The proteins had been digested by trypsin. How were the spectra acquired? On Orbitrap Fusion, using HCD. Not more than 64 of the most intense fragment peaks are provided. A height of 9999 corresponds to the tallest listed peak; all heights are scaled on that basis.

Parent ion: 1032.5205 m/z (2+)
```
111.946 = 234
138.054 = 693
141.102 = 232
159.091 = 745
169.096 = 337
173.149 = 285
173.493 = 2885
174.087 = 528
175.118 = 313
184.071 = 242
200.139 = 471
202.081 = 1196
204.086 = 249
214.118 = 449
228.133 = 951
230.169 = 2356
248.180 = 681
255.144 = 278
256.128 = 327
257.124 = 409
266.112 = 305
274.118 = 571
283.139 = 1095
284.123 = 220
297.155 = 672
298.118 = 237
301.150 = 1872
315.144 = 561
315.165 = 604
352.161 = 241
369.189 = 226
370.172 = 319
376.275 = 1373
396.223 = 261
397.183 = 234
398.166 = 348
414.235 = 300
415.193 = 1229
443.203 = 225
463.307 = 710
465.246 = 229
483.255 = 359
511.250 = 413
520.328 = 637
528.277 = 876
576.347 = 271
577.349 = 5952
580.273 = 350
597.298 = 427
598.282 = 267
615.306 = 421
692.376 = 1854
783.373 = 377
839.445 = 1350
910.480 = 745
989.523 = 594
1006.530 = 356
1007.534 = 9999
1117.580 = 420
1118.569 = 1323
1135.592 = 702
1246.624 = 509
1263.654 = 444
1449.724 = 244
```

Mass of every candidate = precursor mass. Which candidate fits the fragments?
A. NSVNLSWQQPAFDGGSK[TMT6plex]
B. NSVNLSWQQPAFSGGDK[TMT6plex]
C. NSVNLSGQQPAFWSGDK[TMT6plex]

Best fit: A
Matched b and y fragment ions: 16 for A, 13 for B and 7 for C.

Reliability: confident, 99%
Ion assignments:
141.102: int. PA-CO
159.091: imm(W)
169.096: int. PA
174.087: a2
184.071: b2-H2O
200.139: int. NL-CO
202.081: b2
214.118: int. VN
228.133: int. NL
230.169: tag ion
257.124: int. QQ
274.118: int. SW
283.139: b3-H2O
284.123: b3-NH3
297.155: int. QPA
301.150: b3
315.144: int. WQ
315.165: int. NLS
376.275: y1
397.183: b4-H2O
398.166: b4-NH3
414.235: int. SVNL
415.193: b4
443.203: int. WQQ
463.307: y2
511.250: b5-NH3
520.328: y3
528.277: b5
577.349: y4
597.298: b6-H2O
598.282: b6-NH3
615.306: b6
692.376: y5
783.373: b7-H2O
839.445: y6
910.480: y7
989.523: y8-H2O
1007.534: y8
1117.580: y9-H2O
1118.569: y9-NH3
1135.592: y9
1246.624: y10-NH3
1263.654: y10
1449.724: y11